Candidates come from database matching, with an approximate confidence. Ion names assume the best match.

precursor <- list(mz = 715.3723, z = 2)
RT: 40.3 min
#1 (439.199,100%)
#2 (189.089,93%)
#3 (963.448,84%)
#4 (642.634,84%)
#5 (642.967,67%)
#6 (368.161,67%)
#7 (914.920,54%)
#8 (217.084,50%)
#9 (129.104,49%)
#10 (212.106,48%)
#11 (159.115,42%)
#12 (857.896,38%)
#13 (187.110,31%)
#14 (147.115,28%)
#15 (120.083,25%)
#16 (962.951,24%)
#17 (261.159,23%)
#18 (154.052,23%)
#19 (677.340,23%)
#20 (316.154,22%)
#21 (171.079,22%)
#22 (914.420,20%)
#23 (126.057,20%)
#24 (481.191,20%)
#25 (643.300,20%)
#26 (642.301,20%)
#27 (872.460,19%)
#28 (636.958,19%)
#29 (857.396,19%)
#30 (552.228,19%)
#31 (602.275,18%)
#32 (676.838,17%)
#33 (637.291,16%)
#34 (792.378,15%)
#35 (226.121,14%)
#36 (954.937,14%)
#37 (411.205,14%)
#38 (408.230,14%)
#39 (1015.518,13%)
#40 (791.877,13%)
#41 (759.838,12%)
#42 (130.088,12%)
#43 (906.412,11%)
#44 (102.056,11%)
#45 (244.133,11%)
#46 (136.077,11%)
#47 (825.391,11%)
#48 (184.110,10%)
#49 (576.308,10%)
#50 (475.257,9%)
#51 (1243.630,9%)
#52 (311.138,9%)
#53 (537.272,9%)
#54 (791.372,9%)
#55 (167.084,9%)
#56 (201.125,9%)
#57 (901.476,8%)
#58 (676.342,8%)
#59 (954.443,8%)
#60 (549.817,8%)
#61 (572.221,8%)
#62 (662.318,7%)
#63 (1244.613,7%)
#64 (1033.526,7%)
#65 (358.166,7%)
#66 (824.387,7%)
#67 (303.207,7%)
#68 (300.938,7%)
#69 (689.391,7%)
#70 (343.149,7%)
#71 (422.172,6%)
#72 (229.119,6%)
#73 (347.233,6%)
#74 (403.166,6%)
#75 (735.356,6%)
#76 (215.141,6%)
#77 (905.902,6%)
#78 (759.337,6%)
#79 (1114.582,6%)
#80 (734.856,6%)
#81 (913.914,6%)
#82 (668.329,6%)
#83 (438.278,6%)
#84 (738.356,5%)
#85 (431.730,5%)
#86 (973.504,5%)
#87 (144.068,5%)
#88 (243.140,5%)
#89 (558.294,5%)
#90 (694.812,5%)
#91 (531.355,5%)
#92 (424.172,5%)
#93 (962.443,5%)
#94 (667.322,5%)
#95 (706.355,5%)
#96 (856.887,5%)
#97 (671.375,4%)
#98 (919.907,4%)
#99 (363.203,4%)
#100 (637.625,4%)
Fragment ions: y1 147.115, y3 303.207, y6 558.294, y7 671.375, y10 1015.518, y11 1114.582, y12 1243.630, b2 187.110, b3 316.154, b9 973.504, y1-H2O 129.104, y1-NH3 130.088, a2 159.115, imm E 102.056
Possible identities: {"SVEVDQTLTGN(-17.03)GVK": 0.40, "another sequence or form": 0.60}
Precursor neutral mass: 1428.730 Da

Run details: Conditions of this sample: material: bacterial cells; medium: meat simulation medium; time: exponential growth phase. Proteolysis was carried out with trypsin. Tandem mass spectra were obtained on Q Exactive HF-X by means of HCD fragmentation.